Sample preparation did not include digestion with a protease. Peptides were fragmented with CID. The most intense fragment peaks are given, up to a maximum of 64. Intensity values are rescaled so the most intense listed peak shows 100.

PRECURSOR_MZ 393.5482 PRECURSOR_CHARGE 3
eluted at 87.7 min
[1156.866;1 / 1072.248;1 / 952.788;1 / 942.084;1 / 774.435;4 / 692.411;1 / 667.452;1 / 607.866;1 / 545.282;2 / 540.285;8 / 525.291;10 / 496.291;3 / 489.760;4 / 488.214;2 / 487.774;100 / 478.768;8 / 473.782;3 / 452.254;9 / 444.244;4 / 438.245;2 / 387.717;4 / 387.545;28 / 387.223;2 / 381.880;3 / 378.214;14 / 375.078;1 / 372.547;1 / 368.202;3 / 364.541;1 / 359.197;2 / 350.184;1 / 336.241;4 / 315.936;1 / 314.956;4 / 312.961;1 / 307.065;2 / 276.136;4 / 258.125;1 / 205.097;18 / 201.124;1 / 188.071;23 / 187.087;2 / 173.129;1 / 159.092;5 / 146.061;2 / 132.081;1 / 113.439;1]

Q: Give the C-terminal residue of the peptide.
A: Residue: tryptophan (W).

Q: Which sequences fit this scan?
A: VTKDGRVFAW (0.99)

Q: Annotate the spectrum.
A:
205.10 y(1)
276.14 y(2)
368.20 y(6)^2
489.76 y(8)^2
540.29 y(9)^2
201.12 b(2)
444.24 b(4)
452.25 b(8)^2
487.77 b(9)^2
187.09 y(1)-H2O
258.13 y(2)-H2O
478.77 b(9)-H2O^2
173.13 a(2)
387.55 prec-H2O^3
159.09 W immonium

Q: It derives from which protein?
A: Regulator of chromosome condensation (RCC1, P18754), residues 360 to 369.

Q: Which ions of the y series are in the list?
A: y1, y2, y6, y8 and y9.

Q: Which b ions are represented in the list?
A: b2, b4, b8 and b9.